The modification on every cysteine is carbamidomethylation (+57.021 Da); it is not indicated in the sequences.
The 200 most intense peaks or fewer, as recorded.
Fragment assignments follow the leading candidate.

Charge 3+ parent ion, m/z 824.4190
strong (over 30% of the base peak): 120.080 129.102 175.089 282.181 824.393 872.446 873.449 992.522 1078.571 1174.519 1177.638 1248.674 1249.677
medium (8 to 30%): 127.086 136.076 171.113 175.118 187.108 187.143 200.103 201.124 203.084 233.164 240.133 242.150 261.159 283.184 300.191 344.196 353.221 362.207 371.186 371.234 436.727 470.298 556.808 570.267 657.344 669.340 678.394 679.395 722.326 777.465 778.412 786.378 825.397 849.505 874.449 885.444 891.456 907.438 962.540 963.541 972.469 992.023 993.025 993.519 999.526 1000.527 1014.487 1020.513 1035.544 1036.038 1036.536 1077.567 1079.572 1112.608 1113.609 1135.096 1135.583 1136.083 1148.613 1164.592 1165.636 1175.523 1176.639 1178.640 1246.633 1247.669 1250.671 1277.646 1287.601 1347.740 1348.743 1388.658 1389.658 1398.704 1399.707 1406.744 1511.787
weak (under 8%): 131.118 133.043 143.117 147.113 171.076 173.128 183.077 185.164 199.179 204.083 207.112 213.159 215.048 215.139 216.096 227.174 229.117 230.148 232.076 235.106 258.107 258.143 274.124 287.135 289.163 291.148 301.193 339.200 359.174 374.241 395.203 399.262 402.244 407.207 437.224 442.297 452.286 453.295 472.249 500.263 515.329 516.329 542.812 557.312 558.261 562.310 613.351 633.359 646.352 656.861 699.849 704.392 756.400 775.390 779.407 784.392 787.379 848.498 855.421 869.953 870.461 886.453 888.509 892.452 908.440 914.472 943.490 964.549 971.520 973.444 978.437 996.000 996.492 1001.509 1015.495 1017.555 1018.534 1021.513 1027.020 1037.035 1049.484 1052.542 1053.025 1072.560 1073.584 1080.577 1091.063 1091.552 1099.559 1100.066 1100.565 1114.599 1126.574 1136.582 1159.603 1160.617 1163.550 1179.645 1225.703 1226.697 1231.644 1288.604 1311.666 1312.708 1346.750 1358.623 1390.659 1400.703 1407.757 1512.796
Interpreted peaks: [(992.522, "y_18^2+ iso1"), (120.080, "immonium F"), (175.089, "a_2"), (992.023, "y_18^2+"), (203.084, "b_2"), (1036.038, "y_19^2+ iso1"), (1035.544, "y_19^2+"), (993.025, "y_18^2+ iso2"), (136.076, "immonium Y"), (175.118, "y_1"), (1036.536, "y_19^2+ iso2"), (907.438, "y_9"), (1398.704, "y_13"), (1020.513, "y_10"), (1399.707, "y_13 iso1"), (1511.787, "y_14"), (1135.096, "y_21^2+"), (1148.613, "y_11"), (993.519, "y_18^2+ iso3"), (1037.035, "y_19^2+ iso3"), (870.461, "y_16^2+ iso1"), (274.124, "b_3"), (1400.703, "y_13 iso2"), (756.400, "y_14^2+"), (908.440, "y_9 iso1"), (1512.796, "y_14 iso1"), (1091.063, "y_20-NH3^2+"), (1021.513, "y_10 iso1"), (1100.066, "y_20^2+ iso1"), (1311.666, "y_12"), (869.953, "y_16^2+"), (943.490, "y_17^2+"), (1100.565, "y_20^2+ iso2"), (1126.574, "y_21-NH3^2+"), (1027.020, "y_19-NH3^2+"), (1099.559, "y_20^2+"), (699.849, "y_13^2+")]
Assignment: AMAQSPFNLLSYKLEGTGMLSGR - firm, 99%
Elemental formula: C108H175N29O33S2
Explained intensity: 20%
Cleavages seen: 13 of 22
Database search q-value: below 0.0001
Protein's organism: Dicentrarchus labrax
Looks chimeric with: VSLVAVDNAVYLLNR (2+, m/z 823.47): b_2 187.108, y_2 289.163, b_3 300.191, b_4 399.262, y_3 402.244, b_5 470.298, y_4 515.329, y_5 678.394, y_6 777.465, y_7 848.498, y_8 962.540, y_9 1077.567, y_10 1176.639, y_11 1247.669, y_12 1346.750

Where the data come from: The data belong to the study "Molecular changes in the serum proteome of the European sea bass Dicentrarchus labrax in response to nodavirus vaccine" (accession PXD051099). Sample from Dicentrarchus labrax. The sample: material: blood serum. Digestion was done with trypsin. Instrument: Orbitrap Exploris 480.